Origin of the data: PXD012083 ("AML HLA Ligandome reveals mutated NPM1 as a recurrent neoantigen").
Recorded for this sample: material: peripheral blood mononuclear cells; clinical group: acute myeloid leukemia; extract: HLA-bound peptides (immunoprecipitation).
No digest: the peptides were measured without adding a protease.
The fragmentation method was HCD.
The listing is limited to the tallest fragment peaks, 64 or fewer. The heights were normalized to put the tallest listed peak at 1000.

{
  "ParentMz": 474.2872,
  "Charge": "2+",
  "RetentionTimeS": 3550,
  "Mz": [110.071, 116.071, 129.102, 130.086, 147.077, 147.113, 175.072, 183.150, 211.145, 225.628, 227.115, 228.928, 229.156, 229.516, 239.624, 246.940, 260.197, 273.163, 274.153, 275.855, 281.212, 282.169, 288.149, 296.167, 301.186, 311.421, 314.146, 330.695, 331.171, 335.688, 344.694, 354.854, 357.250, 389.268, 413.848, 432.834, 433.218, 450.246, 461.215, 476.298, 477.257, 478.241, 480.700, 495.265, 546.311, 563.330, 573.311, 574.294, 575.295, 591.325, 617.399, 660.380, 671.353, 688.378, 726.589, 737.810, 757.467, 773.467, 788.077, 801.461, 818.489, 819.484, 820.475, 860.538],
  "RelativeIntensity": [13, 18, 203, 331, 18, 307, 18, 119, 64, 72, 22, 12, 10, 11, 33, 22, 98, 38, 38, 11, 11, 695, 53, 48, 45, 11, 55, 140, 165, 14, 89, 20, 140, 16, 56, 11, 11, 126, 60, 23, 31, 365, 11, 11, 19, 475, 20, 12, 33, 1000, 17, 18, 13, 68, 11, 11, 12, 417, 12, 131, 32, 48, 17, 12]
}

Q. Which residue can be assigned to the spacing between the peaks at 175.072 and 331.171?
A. Difference 156.099, in line with arginine (R) (residue mass 156.101).

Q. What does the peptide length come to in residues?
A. 8 residues long.

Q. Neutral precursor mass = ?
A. Using (m/z − 1.00728) × 2, the mass is 946.560 Da.

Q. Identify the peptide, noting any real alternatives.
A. SSRFIPLK
Estimated confidence: 99%
Other possibilities: n/a

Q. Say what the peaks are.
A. 129.102: y1-H2O, 130.086: y1-NH3, 147.077: a2, 147.113: y1, 175.072: b2, 183.150: int. IP-CO, 211.145: int. IP, 239.624: b4 2+, 260.197: y2, 296.167: b5 2+, 314.146: b3-NH3, 331.171: b3, 335.688: b6-H2O 2+, 344.694: b6 2+, 357.250: y3, 450.246: a4, 461.215: b4-NH3, 478.241: b4, 563.330: a5, 573.311: b5-H2O, 574.294: b5-NH3, 591.325: b5, 617.399: y5, 660.380: a6, 671.353: b6-NH3, 688.378: b6, 773.467: a7, 801.461: b7, 860.538: y7